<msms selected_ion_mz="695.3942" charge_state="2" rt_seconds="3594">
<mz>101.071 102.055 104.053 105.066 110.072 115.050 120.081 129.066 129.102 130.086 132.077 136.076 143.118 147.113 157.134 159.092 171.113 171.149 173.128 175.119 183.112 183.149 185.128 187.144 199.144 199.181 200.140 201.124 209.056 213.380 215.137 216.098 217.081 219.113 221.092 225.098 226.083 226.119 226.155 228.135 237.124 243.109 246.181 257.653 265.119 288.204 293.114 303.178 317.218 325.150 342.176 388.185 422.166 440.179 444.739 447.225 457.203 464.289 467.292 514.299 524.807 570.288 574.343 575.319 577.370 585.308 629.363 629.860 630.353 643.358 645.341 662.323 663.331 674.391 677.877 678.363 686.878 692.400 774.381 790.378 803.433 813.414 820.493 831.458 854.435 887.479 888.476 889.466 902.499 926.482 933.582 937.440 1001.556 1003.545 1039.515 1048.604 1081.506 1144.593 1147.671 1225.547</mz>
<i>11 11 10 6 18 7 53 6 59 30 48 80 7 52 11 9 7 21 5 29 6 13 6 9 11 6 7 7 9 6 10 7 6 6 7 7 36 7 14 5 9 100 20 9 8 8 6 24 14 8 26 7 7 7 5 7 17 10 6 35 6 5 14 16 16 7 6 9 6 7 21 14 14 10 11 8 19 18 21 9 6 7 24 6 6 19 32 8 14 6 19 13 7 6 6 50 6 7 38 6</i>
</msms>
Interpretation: NQVDIKDLFAVK
Estimated confidence: confident
Could also be: none in contention
Monoisotopic mass: 1388.7664 Da
Bond coverage: 10 of 11
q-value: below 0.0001
From protein: Diaminopimelate decarboxylase (lysA, A0A1H4PEP9)
Protein positions: 395-406
Precursor neutral mass: 1388.774 Da
Stretches of unproven order: N1-Q2
Peak assignments:
- immonium Q, 101.071
- immonium F, 120.081
- y1-H2O, 129.102
- y1-NH3, 130.086
- int AV-CO, 143.118
- y1, 147.113
- int AV, 171.113
- int QV-CO, 200.140
- int FA, 219.113
- b2-H2O, 225.098
- b2-NH3, 226.083
- int QV, 228.135
- b2, 243.109
- y2, 246.181
- y3, 317.218
- b3-NH3, 325.150
- b3, 342.176
- b4-NH3, 440.179
- int DLFA, 447.225
- b4, 457.203
- y4, 464.289
- y8 2+, 467.292
- y9 2+, 524.807
- b5, 570.288
- y10 2+, 574.343
- y5, 577.370
- y11-H2O 2+, 629.363
- y11-NH3 2+, 629.860
- y6-H2O, 674.391
- precursor-NH3 2+, 686.878
- y6, 692.400
- b7, 813.414
- y7, 820.493
- b8, 926.482
- y8, 933.582
- y9, 1048.604
- b10, 1144.593
- y10, 1147.671

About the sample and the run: The sample analysed here came from Maribacter sp. MAR_2009_72. Conditions of this sample: strain: MAR_2009_72 (DSM 29384); material: cells; medium: HaHa_100V with 0.3 g/L casamino acids; treatment: galactose; dose: 2 g/L; time: harvest at OD600 0.25. Proteolysis: trypsin. Instrument = Q Exactive HF; fragmentation = HCD.